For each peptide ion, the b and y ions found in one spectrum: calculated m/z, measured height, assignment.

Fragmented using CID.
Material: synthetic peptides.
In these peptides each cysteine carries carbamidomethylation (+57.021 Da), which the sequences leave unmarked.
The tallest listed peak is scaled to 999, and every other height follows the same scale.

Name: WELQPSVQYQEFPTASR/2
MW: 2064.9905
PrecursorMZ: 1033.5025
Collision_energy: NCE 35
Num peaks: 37
316.129 56 b2
333.188 9 y3
429.213 49 b3
434.236 5 y4
468.233 1 y8(2+)
531.289 196 y5
557.272 90 b4
613.794 4 y10(2+)
654.325 8 b5
663.328 5 y11(2+)
678.357 128 y6
706.844 1 y12(2+)
741.357 6 b6
755.370 175 y13(2+)
807.400 59 y7
819.400 68 y14(2+)
840.425 53 b7
875.942 70 y15(2+)
935.458 79 y8
940.463 9 y16(2+)
968.484 42 b8
1098.521 122 y9
1131.547 30 b9
1226.580 196 y10
1259.605 32 b10
1325.648 37 y11
1388.648 63 b11
1412.680 36 y12
1509.733 999 y13
1535.717 128 b12
1632.769 4 b13
1637.792 26 y14
1733.817 7 b14
1750.876 12 y15
1804.854 14 b15
1879.918 1 y16
1891.886 12 b16

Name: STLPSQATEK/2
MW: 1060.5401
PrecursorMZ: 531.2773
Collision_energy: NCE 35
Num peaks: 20
189.087 32 b2
276.155 6 y2
302.171 50 b3
332.169 1 y6(2+)
377.203 15 y3
380.695 196 y7(2+)
399.224 9 b4
437.237 543 y8(2+)
448.240 13 y4
486.256 5 b5
487.761 8 y9(2+)
576.299 8 y5
614.314 7 b6
663.331 29 y6
685.352 7 b7
760.384 999 y7
786.399 5 b8
873.468 120 y8
915.442 8 b9
974.515 1 y9

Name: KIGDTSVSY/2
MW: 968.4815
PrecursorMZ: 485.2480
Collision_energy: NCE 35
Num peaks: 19
182.081 421 y1
242.186 37 b2
258.145 1 b5(2+)
269.113 763 y2
299.208 14 b3
301.661 1 b6(2+)
351.195 6 b7(2+)
368.182 32 y3
394.711 79 b8(2+)
414.235 69 b4
455.214 39 y4
515.282 55 b5
556.261 53 y5
602.314 56 b6
671.288 15 y6
701.383 999 b7
728.310 61 y7
788.415 760 b8
841.394 4 y8

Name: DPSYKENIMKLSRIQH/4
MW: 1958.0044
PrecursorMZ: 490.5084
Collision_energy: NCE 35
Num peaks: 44
156.077 354 y1
185.112 150 y4(3+)
199.113 39 y3(2+)
213.087 139 b2
214.122 30 y5(3+)
277.164 49 y4(2+)
284.135 47 y2
294.515 24 y7(3+)
296.142 24 b5(2+)
300.119 98 b3
338.196 66 y8(3+)
360.664 80 b6(2+)
377.222 168 y6(2+)
397.219 127 y3
402.866 164 b10(3+)
413.905 323 y10(3+)
441.269 360 y7(2+)
463.182 999 b4
469.571 727 b12(3+)
474.227 248 b8(2+)
499.617 230 y12(3+)
506.790 385 y8(2+)
521.605 83 b13(3+)
553.320 81 y4
559.299 147 b14(3+)
591.277 151 b5
601.986 223 b15(3+)
603.795 144 b10(2+)
615.333 305 y15(3+)
620.353 331 y10(2+)
640.353 167 y5
660.337 86 b11(2+)
684.874 126 y11(2+)
720.320 72 b6
748.922 104 y12(2+)
753.437 165 y6
830.454 31 y13(2+)
834.363 90 b7
838.445 40 b14(2+)
881.532 23 y7
902.475 1 b15(2+)
922.496 7 y15(2+)
947.447 29 b8
1078.487 8 b9

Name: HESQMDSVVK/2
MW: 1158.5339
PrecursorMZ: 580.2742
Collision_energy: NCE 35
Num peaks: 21
246.181 92 y2
267.109 369 b2
274.158 1 y5(2+)
307.124 17 b5(2+)
345.250 14 y3
354.141 23 b3
408.153 19 b7(2+)
432.282 368 y4
447.223 2 y8(2+)
457.687 10 b8(2+)
482.199 42 b4
547.309 76 y5
613.240 29 b5
678.349 52 y6
728.267 359 b6
806.408 95 y7
815.299 56 b7
893.440 999 y8
914.367 213 b8
1013.436 278 b9
1022.482 341 y9

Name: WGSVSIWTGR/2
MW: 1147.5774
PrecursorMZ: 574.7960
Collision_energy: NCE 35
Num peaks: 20
175.119 15 y1
232.140 113 y2
244.108 95 b2
331.140 200 b3
333.188 323 y3
360.195 5 y6(2+)
409.730 13 y7(2+)
430.208 122 b4
453.246 28 y8(2+)
517.241 78 b5
519.267 874 y4
630.325 104 b6
632.352 332 y5
719.383 999 y6
816.404 30 b7
818.452 287 y7
905.484 351 y8
917.452 18 b8
962.505 157 y9
974.473 4 b9

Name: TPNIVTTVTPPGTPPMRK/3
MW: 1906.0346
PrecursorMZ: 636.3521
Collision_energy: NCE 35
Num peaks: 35
199.108 27 b2
266.157 5 y4(2+)
303.214 9 y2
313.151 19 b3
314.684 33 y5(2+)
365.207 16 y6(2+)
426.235 144 b4
434.254 19 y3
442.245 53 y8(2+)
490.771 999 y9(2+)
525.303 71 b5
531.307 37 y4
541.295 89 y10(2+)
626.351 69 b6
628.360 494 y5
641.353 2 y12(2+)
691.877 180 y13(2+)
727.398 37 b7
729.408 29 y6
741.411 610 y14(2+)
786.429 51 y7
797.953 84 y15(2+)
826.467 52 b8
854.974 142 y16(2+)
880.972 20 b17(2+)
883.482 139 y8
903.501 17 y17(2+)
927.515 83 b9
980.535 71 y9
1024.567 3 b10
1081.582 15 y10
1121.620 1 b11
1178.642 4 b12
1279.689 11 b13
1281.698 1 y12

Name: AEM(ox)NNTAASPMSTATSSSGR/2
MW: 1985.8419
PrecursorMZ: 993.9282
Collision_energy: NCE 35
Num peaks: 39
319.172 9 y3
348.122 3 b3
406.204 37 y4
462.165 9 b4
493.237 76 y5
541.251 5 y11(2+)
576.208 23 b5
594.284 103 y6
620.285 3 y13(2+)
665.321 94 y7
677.256 53 b6
706.328 19 y15(2+)
748.293 62 b7
763.349 3 y16(2+)
766.369 101 y8
819.330 95 b8
820.371 14 y17(2+)
853.401 165 y9
893.888 104 y18(2+)
906.362 152 b9
958.410 12 y19(2+)
1003.415 5 b10
1081.494 999 y11
1134.455 50 b11
1168.526 820 y12
1221.487 55 b12
1239.563 388 y13
1310.600 258 y14
1322.535 43 b13
1393.572 65 b14
1411.648 98 y15
1494.620 48 b15
1525.691 42 y16
1581.652 36 b16
1639.734 27 y17
1668.684 15 b17
1755.716 11 b18
1786.769 1 y18
1812.737 7 b19

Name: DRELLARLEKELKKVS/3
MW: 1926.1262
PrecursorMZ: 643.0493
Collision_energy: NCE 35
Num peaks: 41
201.093 8 b3(2+)
205.118 10 y2
231.158 1 y4(2+)
272.135 11 b2
314.177 1 b5(2+)
333.213 74 y3
352.221 2 y6(2+)
401.178 14 b3
416.269 3 y7(2+)
427.746 51 b7(2+)
461.308 13 y4
484.288 11 b8(2+)
514.262 13 b4
537.332 138 y9(2+)
548.809 97 b9(2+)
574.392 23 y5
612.857 59 b10(2+)
615.382 119 y10(2+)
627.346 32 b5
650.901 3 y11(2+)
677.378 95 b11(2+)
698.383 14 b6
703.435 11 y6
707.443 13 y12(2+)
733.920 155 b12(2+)
763.985 32 y13(2+)
797.967 999 b13(2+)
828.506 36 y14(2+)
831.530 25 y7
854.484 21 b7
862.015 203 b14(2+)
911.549 15 b15(2+)
960.572 3 y8
967.568 4 b8
1073.656 7 y9
1096.611 6 b9
1224.706 1 b10
1229.758 1 y10
1300.795 1 y11
1353.749 1 b11
1594.927 1 b13